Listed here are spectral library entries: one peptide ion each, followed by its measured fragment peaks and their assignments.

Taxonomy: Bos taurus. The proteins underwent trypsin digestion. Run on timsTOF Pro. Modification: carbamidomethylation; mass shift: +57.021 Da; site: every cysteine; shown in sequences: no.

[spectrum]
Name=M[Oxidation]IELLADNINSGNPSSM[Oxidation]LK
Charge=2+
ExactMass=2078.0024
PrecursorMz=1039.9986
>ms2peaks
> 2078.982: 100
> 616.331: 21 b(5)
> 503.247: 14 b(4)
> 678.346: 14 y(6)
> 2061.964: 11
> 687.370: 10 b(6)
> 1050.476: 10 y(10)
> 2045.936: 8
> 1463.667: 7 y(14)
> 936.444: 4 y(9)
> 356.220: 3
> 390.169: 3 b(3)
> 110.290: 3
> 1374.673: 3
> 1143.567: 2 b(10)
> 304.155: 2
> 497.290: 2
> 1392.622: 2 y(13)
> 391.167: 2
> 877.354: 2
> 999.484: 2
> 945.489: 2
> 1042.477: 2
> 802.403: 2 b(7)
> 711.222: 2
> 494.257: 2 y(4)
> 1051.504: 2
> 552.331: 2
> 1401.670: 2 b(13)
> 514.711: 2
> 574.280: 2
> 1279.604: 2
> 1019.473: 2
> 936.413: 2
> 733.384: 2
> 611.306: 2
> 991.473: 2
> 659.363: 2
> 609.292: 2
> 949.452: 2
> 1046.221: 2
> 407.269: 2
> 1289.628: 2
> 1277.588: 2 y(12)
> 517.273: 2
> 602.358: 2
> 930.492: 2
> 742.572: 2
> 792.375: 2 y(7)
> 1164.559: 2
> 321.397: 1
> 800.366: 1
> 1311.608: 1
> 583.173: 1
> 888.426: 1
> 430.263: 1 y(4)-CH4SO
> 470.244: 1
> 623.366: 1
> 713.406: 1
> 375.198: 1
> 439.248: 1
> 464.212: 1
> 866.623: 1
> 1258.624: 1
Chance of being right: 99%

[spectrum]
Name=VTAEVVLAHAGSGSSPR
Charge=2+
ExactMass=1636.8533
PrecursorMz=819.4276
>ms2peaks
> 1637.844: 100 parent
> 855.399: 19 y(9)
> 718.341: 15 y(8)
> 926.433: 9 y(10)
> 401.198: 9 b(4)
> 599.334: 9 b(6)
> 1138.583: 8 y(12)
> 613.348: 7
> 1039.513: 7 y(11)
> 500.266: 7 b(5)
> 1041.520: 5
> 647.302: 4 y(7)
> 473.274: 3
> 921.509: 3
> 472.269: 3 a(5)
> 570.296: 3 y(12)²⁺ iso1
> 712.416: 3 b(7)
> 1238.668: 2
> 569.795: 2 y(12)²⁺
> 205.133: 2
> 620.335: 2
> 359.202: 2 y(3)
> 482.265: 2
> 724.679: 2
> 1140.615: 2
> 784.456: 2
> 502.278: 2
> 845.428: 2
> 355.192: 2
> 1140.583: 2
> 716.383: 2
> 893.517: 2
> 770.401: 2
> 1039.476: 2
> 720.879: 2
> 521.747: 2
> 755.617: 1
> 786.930: 1
> 822.445: 1
> 731.802: 1
> 591.282: 1
> 485.835: 1
> 1049.576: 1
> 412.215: 1
> 844.415: 1
> 272.165: 1 y(2)
> 630.882: 1
> 684.852: 1
> 372.229: 1
> 892.531: 1
> 413.268: 1
> 498.285: 1
> 571.333: 1
> 652.381: 1
> 519.364: 1
> 383.189: 1 b(4)-H2O
> 610.308: 1
> 902.505: 1 b(9)-H2O
> 670.357: 1
> 1137.614: 1
> 737.792: 1
> 583.374: 1
> 856.436: 1
> 461.303: 1
Chance of being right: 99%